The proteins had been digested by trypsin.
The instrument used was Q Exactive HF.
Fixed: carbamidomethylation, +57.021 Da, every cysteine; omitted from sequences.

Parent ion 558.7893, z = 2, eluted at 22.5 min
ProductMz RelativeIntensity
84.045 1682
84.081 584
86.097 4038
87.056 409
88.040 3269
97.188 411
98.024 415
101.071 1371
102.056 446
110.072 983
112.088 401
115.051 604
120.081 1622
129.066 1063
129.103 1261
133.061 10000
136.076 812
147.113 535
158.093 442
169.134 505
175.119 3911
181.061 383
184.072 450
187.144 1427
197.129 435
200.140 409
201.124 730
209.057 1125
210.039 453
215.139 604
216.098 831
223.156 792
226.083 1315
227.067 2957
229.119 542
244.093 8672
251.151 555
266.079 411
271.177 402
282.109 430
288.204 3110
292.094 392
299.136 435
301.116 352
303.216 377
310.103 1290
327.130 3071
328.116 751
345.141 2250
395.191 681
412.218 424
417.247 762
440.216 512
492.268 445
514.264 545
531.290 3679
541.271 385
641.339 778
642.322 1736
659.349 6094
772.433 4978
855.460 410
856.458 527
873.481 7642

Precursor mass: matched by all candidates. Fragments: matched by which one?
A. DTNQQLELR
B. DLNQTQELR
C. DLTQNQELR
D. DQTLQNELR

Candidate D: DQTLQNELR.

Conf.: very strong, 99%
Labelled peaks: 84.045 imm(E-18), 86.097 imm(L/I), 87.056 imm(N), 88.040 a_1, 101.071 imm(Q), 102.056 imm(E), 112.088 imm(R-17), 158.093 y_1-17, 175.119 y_1, 187.144 int(TL-28), 197.129 int(TL-18), 215.139 int(TL), 216.098 a_2, 226.083 b_2-18, 227.067 b_2-17, 244.093 b_2, 271.177 y_2-17, 288.204 y_2, 327.130 b_3-18, 328.116 b_3-17, 345.141 b_3, 417.247 y_3, 440.216 b_4-18, 492.268 y_8-18^2, 514.264 y_4-17, 531.290 y_4, 641.339 y_5-18, 642.322 y_5-17, 659.349 y_5, 772.433 y_6, 856.458 y_7-17, 873.481 y_7